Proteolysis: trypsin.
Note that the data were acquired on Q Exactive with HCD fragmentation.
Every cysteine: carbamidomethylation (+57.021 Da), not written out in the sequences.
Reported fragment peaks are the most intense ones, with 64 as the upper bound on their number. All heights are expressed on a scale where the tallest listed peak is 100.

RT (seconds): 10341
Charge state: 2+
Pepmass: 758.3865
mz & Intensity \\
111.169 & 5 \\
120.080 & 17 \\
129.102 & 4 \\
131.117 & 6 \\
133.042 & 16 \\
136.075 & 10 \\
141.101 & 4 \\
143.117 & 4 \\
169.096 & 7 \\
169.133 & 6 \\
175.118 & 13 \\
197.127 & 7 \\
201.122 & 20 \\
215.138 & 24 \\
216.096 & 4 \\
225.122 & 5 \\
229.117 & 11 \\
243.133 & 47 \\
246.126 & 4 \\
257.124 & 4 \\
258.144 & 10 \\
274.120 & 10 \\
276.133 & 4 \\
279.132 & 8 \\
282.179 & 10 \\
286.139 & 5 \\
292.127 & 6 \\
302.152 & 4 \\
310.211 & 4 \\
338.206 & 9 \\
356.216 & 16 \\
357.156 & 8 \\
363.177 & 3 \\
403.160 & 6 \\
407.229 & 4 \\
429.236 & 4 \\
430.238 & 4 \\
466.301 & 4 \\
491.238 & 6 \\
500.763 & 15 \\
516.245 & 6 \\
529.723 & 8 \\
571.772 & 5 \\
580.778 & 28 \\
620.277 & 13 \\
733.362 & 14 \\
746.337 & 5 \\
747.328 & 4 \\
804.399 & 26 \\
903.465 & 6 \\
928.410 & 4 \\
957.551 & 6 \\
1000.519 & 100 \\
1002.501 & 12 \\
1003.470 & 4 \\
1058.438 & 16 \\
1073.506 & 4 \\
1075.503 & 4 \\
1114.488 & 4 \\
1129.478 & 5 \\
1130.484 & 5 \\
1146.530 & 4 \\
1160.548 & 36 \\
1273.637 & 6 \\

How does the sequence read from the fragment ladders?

Precursor m/z = 758.3865, charge = 2+, neutral mass = 1514.758 Da.

The y series is read from the C-terminus and starts from water plus a proton (19.018):
y1 175.118: +156.100 = R
y3 363.177: +188.059 = a gap that could be G + M
y4 491.238: +128.061 = Q
y5 620.277: +129.039 = E
y6 733.362: +113.085 = L/I
y7 804.399: +71.037 = A
y8 903.465: +99.066 = V
y9 1000.519: +97.054 = P
y10 1160.548: +160.029 = C(+57.02)
y11 1273.637: +113.089 = L/I
Going from the last y ion to the whole peptide (MH+): 242.13 = a gap that could be E + L/I, or K + N

Series: b; read from: N-terminus; start: a proton (1.007):
b2 243.133: +242.126 = a gap that could be E + L/I, or K + N
b3 356.216: +113.083 = L/I
b4 516.245: +160.029 = C(+57.02)

These steps get as far as <242.126>LCPVALEQ<188.059>R, leaving the gaps open. I and L are not distinguished.

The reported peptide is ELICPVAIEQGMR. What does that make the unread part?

EL accounts for the 242.126 gap (calc. 242.127).
GM accounts for the 188.059 gap (calc. 188.062).
Whole peptide: calculated 1514.759 Da, measured 1514.758.

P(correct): 0.99
Interpreted peaks: 133.04: immonium C(cam) | 169.13: internal PV-CO | 175.12: y1 | 197.13: internal PV | 215.14: a2 | 225.12: b2-H2O | 243.13: b2 | 246.13: internal IC-CO | 274.12: internal IC | 338.21: b3-H2O | 356.22: b3 | 357.16: internal CPV | 363.18: y3 | 491.24: y4 | 500.76: y9++ | 516.25: b4 | 571.77: y10-H2O++ | 580.78: y10++ | 620.28: y5 | 733.36: y6 | 804.40: y7 | 903.47: y8 | 1000.52: y9 | 1160.55: y10 | 1273.64: y11